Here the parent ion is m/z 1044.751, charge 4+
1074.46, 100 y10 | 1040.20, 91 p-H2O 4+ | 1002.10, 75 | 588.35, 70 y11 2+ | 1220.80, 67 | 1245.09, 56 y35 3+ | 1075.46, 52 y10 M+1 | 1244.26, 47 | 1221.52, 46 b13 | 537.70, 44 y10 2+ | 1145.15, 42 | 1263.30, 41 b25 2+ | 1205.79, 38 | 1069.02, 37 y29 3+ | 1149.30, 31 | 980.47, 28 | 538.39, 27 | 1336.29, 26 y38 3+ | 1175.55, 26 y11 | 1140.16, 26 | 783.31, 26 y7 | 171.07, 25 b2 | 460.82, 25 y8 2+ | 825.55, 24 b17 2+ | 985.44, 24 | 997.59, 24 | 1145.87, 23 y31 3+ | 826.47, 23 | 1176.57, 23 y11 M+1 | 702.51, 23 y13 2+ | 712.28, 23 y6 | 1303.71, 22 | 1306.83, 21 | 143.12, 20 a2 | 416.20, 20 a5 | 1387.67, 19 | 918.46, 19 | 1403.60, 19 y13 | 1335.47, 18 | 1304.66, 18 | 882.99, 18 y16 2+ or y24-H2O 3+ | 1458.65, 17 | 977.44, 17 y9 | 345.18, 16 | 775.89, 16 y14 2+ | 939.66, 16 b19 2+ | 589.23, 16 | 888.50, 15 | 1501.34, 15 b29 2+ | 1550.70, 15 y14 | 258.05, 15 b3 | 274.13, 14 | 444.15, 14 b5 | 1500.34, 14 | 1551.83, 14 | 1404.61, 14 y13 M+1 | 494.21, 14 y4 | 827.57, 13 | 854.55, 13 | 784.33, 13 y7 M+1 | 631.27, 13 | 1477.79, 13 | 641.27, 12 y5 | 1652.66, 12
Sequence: VASGEAGGITQHIGAYHVETDNGM[Oxidation]ITFLDTPGHAAFTSMR
Match probability: 0.90
Molecular formula: C180H275N51O60S2; Explained intensity: 58%; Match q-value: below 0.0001; Neutral mass: 4174.975 Da

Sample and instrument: Enzymatic digestion was performed using trypsin. Spectra from Orbitrap Fusion, fragmentation method HCD. Expect fragment mass errors of up to 0.5 m/z.